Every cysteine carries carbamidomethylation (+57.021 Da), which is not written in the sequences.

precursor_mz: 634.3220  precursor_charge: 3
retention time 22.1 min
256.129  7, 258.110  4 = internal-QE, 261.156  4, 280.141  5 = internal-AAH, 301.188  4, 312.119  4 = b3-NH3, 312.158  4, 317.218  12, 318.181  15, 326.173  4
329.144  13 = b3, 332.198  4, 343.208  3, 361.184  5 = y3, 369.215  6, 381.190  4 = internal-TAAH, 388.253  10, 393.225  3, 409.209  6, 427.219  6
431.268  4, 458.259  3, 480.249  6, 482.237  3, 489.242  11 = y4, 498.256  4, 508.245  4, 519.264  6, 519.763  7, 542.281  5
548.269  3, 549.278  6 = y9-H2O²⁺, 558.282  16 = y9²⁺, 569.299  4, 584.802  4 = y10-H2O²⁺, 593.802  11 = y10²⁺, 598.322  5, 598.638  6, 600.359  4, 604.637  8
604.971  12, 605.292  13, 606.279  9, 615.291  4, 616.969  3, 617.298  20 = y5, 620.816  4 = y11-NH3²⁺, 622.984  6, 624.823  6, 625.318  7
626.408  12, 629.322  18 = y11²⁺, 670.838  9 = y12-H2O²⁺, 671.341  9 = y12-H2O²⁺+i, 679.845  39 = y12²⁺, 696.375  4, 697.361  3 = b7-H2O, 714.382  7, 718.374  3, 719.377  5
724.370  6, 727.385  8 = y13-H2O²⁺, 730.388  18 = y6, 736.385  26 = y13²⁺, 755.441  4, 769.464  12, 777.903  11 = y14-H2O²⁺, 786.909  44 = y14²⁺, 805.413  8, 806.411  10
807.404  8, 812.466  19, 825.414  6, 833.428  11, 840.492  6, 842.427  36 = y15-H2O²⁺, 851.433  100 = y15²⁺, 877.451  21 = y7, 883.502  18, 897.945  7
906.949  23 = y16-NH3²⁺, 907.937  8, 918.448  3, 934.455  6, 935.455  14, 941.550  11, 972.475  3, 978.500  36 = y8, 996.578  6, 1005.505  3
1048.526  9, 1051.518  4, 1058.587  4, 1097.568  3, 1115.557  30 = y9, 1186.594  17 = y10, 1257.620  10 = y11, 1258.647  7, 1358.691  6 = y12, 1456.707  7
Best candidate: AQETLTAAHTFLQQDAR
Certainty: secure
Modified residues: none | Molecular formula: C81H129N25O28 | Monoisotopic mass: 1899.9439 Da | Share of listed intensity explained: 56% | Cleavages seen: 13 of 16 | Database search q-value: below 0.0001 | Order not fixed by the main ion series: A1-Q2, D15-R17

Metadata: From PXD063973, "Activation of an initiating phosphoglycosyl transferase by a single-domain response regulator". Sample species: Myxococcus xanthus DK 1622. The sample: strain: DK1622 background; material: cells. Peptides were generated by digestion with trypsin. Fragmentation: HCD; instrument: Orbitrap Exploris 480.